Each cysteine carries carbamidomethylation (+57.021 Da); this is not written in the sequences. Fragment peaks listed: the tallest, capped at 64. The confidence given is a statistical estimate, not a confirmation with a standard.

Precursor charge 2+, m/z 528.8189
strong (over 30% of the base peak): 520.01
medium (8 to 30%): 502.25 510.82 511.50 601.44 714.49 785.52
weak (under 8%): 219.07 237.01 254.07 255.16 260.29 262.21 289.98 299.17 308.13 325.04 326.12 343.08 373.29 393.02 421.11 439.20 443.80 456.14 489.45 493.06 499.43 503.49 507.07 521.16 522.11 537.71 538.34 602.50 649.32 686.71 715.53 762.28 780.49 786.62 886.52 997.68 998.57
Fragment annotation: 254.07 = b3-H2O, 373.29 = y3, 502.25 = y4, 520.01 = precursor-H2O^2, 601.44 = y5, 602.50 = y5 13C, 714.49 = y6, 715.53 = y6 13C, 785.52 = y7, 786.62 = y7 13C
Matches:
* AISALVEIP(ox)K: confident
Formula: C48H85N11O15
Theoretical neutral mass: 1055.6227 Da
Error: +0.6 ppm
Order not fixed by the main ion series: A1-S3, I8-K10

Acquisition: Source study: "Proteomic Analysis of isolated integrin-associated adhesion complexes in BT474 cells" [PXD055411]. The material is from Homo sapiens. The sample: strain: BT474; material: isolated integrin-associated adhesion complexes. Spectra from LTQ FT. Fragments were measured at unit resolution, so match them within 0.5 m/z.